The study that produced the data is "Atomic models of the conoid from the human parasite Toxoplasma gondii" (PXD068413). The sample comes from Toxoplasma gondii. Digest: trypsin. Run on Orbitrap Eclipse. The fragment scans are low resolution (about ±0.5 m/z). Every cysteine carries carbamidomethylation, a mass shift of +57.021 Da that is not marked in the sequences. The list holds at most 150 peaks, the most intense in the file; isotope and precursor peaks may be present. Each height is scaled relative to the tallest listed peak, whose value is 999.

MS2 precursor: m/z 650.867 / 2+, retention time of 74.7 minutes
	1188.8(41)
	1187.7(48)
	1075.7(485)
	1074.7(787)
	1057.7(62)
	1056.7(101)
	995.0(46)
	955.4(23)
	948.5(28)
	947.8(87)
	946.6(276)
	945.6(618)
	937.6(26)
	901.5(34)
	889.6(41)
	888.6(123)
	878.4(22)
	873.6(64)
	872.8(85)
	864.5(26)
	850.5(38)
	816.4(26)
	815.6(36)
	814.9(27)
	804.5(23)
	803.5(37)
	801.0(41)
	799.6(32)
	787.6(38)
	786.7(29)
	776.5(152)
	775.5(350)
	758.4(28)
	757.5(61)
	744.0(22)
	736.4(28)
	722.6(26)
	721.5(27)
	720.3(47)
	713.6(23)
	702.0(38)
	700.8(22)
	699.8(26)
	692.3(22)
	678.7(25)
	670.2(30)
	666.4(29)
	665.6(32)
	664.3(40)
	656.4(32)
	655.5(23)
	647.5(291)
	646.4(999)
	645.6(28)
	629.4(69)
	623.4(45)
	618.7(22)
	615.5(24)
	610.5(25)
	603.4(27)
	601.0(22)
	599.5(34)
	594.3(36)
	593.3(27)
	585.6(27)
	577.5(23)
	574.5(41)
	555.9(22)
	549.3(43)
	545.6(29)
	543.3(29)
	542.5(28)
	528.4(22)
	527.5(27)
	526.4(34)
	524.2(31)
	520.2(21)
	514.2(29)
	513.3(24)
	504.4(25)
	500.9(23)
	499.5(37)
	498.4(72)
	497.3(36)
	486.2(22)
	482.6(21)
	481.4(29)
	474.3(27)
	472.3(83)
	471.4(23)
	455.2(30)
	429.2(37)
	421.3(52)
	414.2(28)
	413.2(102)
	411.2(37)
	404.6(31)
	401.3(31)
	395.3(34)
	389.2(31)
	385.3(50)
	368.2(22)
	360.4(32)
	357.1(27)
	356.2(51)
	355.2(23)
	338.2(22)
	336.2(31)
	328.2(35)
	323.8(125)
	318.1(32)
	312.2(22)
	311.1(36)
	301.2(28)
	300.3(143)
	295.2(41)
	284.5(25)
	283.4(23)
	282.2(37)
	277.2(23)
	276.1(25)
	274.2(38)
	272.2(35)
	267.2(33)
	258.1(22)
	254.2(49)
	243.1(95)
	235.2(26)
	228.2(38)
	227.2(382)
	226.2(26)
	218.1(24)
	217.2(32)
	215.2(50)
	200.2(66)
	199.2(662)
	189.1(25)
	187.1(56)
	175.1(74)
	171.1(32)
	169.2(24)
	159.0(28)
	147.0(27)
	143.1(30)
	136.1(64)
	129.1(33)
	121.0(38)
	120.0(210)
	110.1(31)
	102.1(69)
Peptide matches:
1) LLEGLEPQFVR (firm)
Modifications: none | Theoretical neutral mass: 1299.7187 Da | Cleavages seen: 10 of 10 | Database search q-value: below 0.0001 | Organism: Toxoplasma gondii | Stretches of unproven order: none
Explained peaks: 120.0 -> immonium F | 175.1 -> y1 | 199.2 -> a2 | 227.2 -> b2 | 274.2 -> y2 | 323.8 -> y5++ | 338.2 -> b3-H2O | 356.2 -> b3 | 385.3 -> a4 | 395.3 -> b4-H2O | 413.2 -> b4 | 414.2 -> b4 isotope | 421.3 -> y3 | 526.4 -> b5 | 549.3 -> y4 | 629.4 -> y5-NH3 | 646.4 -> y5 | 647.5 -> y5 isotope | 655.5 -> b6 | 775.5 -> y6 | 776.5 -> y6 isotope | 888.6 -> y7 | 889.6 -> y7 isotope | 945.6 -> y8 | 946.6 -> y8 isotope | 1056.7 -> y9-H2O | 1057.7 -> y9-H2O isotope | 1074.7 -> y9 | 1075.7 -> y9 isotope | 1187.7 -> y10 | 1188.8 -> y10 isotope